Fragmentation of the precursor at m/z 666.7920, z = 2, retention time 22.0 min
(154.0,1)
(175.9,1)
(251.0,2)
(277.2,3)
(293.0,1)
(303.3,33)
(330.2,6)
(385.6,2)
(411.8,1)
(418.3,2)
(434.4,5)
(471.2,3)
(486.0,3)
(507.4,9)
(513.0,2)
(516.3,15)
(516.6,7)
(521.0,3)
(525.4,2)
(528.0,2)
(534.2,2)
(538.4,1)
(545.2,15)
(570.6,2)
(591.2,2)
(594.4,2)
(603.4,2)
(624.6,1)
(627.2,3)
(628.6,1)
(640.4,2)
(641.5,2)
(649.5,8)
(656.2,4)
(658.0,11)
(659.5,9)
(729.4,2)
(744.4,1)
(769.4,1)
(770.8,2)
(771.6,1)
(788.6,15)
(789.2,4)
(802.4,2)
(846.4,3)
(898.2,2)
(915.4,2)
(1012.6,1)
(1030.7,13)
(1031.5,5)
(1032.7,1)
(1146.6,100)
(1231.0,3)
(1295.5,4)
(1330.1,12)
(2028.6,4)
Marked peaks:
ion	m/z
y10	1146.6
y2	303.3
b5	545.2
y9++	516.3
y7	788.6
b10	1030.7
prec-H2O++	658.0
y9-H2O++	507.4
y6	659.5
y6++	330.2
b6-H2O	656.2
y3	418.3
b5-NH3	528.0
b8	802.4
y6-H2O	641.5
b9	915.4
Possible sequences: {"ADDQDEGAIDKR": "99%"}
Modifications: none; Formula: C52H85N17O24; Mass error: -19.4 ppm; Bonds covered: 7 of 11; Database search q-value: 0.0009; Protein: Adenylate kinase (adk, A0A975BBR9); Residues: 163-174; Precursor neutral mass: 1331.569 Da

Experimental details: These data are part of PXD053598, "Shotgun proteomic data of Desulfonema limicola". In terms of species, the sample is from Desulfonema limicola str. Jadebusen. Proteogenomic study of substrate-dependent catabolic and regulatory networks in the sulfate-reducing family Desulfobacteraceae. This dataset covers shotgun proteomes (soluble fraction) of Desulfonema limicola grown anaerobically with different organic substrates, here butyrate and a fatty acid mix, in biological replicates. The proteins had been digested by trypsin. Mass spectrometer: Bruker Daltonics amaZon series. Fragment masses are of low resolution, good to about 0.5 m/z.